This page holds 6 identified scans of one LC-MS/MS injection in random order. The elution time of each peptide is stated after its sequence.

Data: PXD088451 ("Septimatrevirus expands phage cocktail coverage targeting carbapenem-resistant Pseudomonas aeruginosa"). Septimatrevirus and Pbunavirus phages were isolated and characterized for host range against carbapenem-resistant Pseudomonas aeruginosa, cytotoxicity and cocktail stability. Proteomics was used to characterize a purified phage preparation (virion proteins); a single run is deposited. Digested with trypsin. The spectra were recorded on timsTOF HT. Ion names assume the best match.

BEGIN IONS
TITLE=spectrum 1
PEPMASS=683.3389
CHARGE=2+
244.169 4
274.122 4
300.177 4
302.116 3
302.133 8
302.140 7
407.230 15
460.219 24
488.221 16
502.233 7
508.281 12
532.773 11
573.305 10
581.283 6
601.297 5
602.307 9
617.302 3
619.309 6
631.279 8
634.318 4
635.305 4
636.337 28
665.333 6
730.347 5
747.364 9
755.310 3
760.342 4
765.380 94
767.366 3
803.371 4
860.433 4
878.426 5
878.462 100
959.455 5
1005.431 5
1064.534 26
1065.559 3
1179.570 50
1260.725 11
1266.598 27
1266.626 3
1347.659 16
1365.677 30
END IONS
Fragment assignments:
244.169,y2
302.116,internal DW
302.133,b3
407.230,y3
460.219,a4
488.221,b4
502.233,internal SDWI
508.281,y4
532.773,y8^2
573.305,a5
581.283,y9-18^2
601.297,b5
619.309,y5-17
636.337,y5
730.347,b6
747.364,y6-18
765.380,y6
878.462,y7
959.455,b8
1064.534,y8
1179.570,y9
1266.598,y10
1365.677,precursor
Top hit: VSDWIEQTYPK
Reliability: high, 99%
Eluted at 57.1 min

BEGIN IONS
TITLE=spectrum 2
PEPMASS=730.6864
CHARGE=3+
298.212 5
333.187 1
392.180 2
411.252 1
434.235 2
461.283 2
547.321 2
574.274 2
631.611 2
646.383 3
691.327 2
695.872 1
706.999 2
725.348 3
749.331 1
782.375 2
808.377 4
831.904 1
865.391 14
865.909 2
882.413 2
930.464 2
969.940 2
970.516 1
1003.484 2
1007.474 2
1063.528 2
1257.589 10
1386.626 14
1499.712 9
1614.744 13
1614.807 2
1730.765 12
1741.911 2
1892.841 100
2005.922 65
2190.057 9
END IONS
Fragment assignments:
298.212,b3
392.180,internal IYD
411.252,y3
461.283,b4
691.327,b6
865.391,y14^2
970.516,y7
1257.589,y10
1386.626,y11
1499.712,y12
1614.744,y13
1892.841,y15
2005.922,y16
Top hit: ALIYDDLEGDDVHHWVHR
Reliability: high, 99%
Eluted at 61.7 min

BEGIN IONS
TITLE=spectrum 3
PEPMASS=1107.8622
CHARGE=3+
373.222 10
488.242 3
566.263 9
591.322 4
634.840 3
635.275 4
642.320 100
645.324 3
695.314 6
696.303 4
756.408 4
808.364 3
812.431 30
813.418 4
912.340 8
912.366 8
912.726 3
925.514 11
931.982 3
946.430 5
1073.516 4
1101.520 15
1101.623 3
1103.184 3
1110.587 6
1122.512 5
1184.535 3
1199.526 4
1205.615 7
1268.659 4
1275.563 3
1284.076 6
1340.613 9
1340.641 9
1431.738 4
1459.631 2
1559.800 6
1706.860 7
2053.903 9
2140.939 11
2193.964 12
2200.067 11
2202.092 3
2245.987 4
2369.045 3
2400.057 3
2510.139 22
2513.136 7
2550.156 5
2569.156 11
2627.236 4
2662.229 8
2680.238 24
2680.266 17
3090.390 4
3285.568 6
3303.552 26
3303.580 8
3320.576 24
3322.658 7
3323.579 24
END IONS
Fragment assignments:
373.222,y3
488.242,y4
566.263,b5
591.322,y12^2
634.840,y13^2
642.320,y6
695.314,b6
812.431,y8
912.366,b8
925.514,y9
931.982,y18^2
1110.587,y11
1122.512,b10
1205.615,y23^2
1268.659,y13
1431.738,y14
1459.631,b13
1559.800,y15
1706.860,y16
2053.903,b18
2140.939,b19
2193.964,b20-18
2200.067,y21
2510.139,b23
2550.156,b24-17
2627.236,y25
2662.229,b25-18
2680.238,b25
Top hit: GYMTIEGC[+57.0215]PISSYGVFQYSAGQLGLPGDPTR
Reliability: high, 99%
Eluted at 92.1 min

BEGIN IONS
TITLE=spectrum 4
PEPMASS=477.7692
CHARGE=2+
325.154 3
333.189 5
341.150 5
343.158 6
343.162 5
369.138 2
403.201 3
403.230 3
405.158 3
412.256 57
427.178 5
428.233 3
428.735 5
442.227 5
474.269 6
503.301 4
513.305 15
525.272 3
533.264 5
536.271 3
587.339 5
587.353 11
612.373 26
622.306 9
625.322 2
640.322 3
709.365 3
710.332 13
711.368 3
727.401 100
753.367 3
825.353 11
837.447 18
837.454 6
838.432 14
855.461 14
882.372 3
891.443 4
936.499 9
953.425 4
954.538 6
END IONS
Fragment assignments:
325.154,b3-18
343.162,b3
412.256,y4
428.233,y8^2
442.227,b4
513.305,y5
525.272,b5-18
612.373,y6
727.401,y7
837.447,y8-18
838.432,y8-17
855.461,y8
Top hit: VQDVTPPAK
Reliability: high, 99%
Eluted at 29.0 min

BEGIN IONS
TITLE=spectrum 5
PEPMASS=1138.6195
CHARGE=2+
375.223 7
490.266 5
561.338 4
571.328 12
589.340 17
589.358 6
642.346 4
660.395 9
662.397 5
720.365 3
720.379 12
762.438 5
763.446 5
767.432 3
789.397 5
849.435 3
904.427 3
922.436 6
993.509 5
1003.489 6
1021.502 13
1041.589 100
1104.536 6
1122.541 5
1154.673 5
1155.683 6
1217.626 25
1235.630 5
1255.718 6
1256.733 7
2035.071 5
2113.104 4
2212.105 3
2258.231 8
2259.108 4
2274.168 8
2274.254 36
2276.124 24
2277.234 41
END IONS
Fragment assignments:
375.223,y3
490.266,b5
561.338,a6
571.328,b6-18
589.340,b6
589.358,y5
660.395,y6
720.379,b7
789.397,b8-18
904.427,b9-18
922.436,b9
993.509,a10
1003.489,b10-18
1021.502,b10
1041.589,y11
1104.536,b11-18
1122.541,b11
1154.673,y12
1155.683,y12+i
1217.626,b12-18
1235.630,b12
1255.718,y13
2035.071,y20
Top hit: GAIFTVMSDVTIPAGGVATIDIK
Reliability: high, 99%
Eluted at 95.8 min

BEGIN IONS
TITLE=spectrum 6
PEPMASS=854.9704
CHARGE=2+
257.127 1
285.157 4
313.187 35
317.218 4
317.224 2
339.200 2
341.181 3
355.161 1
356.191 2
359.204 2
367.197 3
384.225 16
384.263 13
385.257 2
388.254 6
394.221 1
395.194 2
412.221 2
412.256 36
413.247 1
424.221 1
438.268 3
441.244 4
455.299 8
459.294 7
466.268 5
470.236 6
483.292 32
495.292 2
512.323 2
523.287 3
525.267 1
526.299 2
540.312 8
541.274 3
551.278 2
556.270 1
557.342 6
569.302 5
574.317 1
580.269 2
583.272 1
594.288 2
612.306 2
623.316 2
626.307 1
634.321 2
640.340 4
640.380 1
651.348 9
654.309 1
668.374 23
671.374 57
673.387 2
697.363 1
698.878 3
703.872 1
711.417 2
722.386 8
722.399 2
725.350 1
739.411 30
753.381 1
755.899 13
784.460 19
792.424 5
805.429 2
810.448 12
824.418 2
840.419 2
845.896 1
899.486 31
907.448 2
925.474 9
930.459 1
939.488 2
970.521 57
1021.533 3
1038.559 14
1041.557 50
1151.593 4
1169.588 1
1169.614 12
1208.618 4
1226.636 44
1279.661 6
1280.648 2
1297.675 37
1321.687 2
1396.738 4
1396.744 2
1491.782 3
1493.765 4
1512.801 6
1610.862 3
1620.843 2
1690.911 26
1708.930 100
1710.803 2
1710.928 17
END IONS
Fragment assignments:
257.127,internal AGQ
285.157,internal NVA
313.187,b3
317.218,y3
355.161,internal PDAA
356.191,internal VAGQ
384.225,internal VNVA
384.263,a4
388.254,y4
412.256,b4
441.244,y9-18^2
455.299,a5
459.294,y5
466.268,b5-17
483.292,b5
512.323,a6
523.287,b6-17
525.267,internal PDAAVA
540.312,b6
574.317,y6
640.340,y14-18^2
640.380,a7
651.348,b7-17
668.374,b7
671.374,y7
698.878,y15^2
711.417,a8
722.386,b8-17
739.411,b8
755.899,y16^2
784.460,y8
805.429,y17^2
810.448,b9
899.486,y9
925.474,b10
970.521,y10
1021.533,b11-17
1038.559,b11
1041.557,y11
1151.593,y12-18
1169.614,y12
1208.618,y13-18
1226.636,y13
1279.661,y14-18
1280.648,y14-17
1297.675,y14
1321.687,b14
1396.744,y15
1491.782,b16
1493.765,y16-17
1708.930,precursor
Top hit: VVNVAGQAADLPDAAVAK
Reliability: high, 99%
Eluted at 60.0 min